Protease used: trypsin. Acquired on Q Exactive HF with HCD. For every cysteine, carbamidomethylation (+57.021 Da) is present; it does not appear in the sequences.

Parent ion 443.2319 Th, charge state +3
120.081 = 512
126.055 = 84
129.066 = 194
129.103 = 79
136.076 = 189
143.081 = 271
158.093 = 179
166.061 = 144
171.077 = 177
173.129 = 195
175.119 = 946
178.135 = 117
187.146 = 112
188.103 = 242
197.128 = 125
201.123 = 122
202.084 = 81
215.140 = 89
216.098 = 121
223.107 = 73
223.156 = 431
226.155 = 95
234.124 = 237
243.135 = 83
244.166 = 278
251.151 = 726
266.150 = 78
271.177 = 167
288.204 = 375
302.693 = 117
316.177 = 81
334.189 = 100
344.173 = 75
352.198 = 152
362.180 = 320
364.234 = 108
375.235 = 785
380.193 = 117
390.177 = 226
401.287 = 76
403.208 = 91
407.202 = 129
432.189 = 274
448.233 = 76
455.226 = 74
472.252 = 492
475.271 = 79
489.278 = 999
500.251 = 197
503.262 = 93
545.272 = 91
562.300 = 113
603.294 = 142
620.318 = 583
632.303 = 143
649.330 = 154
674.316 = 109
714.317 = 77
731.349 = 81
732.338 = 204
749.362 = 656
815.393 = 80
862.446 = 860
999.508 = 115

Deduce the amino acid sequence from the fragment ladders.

The precursor is at m/z 443.2319, its charge is 3+, and its neutral mass is 1326.674 Da.

y-ion ladder, read starting at the C-terminus, from H2O plus a proton (19.018):
y1 175.119: +156.101 = R
y2 288.204: +113.085 = L/I
y3 375.235: +87.031 = S
y4 489.278: +114.043 = N
y5 620.318: +131.040 = M
y6 749.362: +129.044 = perhaps E
y7 862.446: +113.084 = L/I
y8 999.508: +137.062 = H
Interval from the last y ion to the full peptide (MH+): 328.17 = a gap (residues unknown)

These steps get as far as (328.17 Da)HL(129.044 Da)MNSLR, leaving the gaps open. Any L could be I.

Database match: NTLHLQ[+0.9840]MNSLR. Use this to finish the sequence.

Gap 328.17 -> NTL (328.175)
Gap 129.044 -> Q[+0.9840] (129.043)
Total: 1326.671 Da calculated, 1326.674 Da from the precursor.

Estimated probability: 0.99
Labelled peaks:
mz,ion
158.09,y1-NH3
173.13,internal SL-CO
175.12,y1
187.15,internal TL-CO
188.10,a2
197.13,internal TL-H2O
201.12,internal SL
202.08,internal NS
215.14,internal TL
216.10,b2
223.16,internal LH-CO
243.14,internal LQ[+0.9840]
251.15,internal LH
271.18,y2-NH3
288.20,y2
334.19,internal TLH-H2O
352.20,internal TLH
364.23,internal LHL
375.24,y3
380.19,internal HLQ[+0.9840]
448.23,b4-H2O
472.25,y4-NH3
489.28,y4
500.25,y8++
562.30,b5-NH3
603.29,y5-NH3
620.32,y5
731.35,y6-H2O
732.34,y6-NH3
749.36,y6
862.45,y7
999.51,y8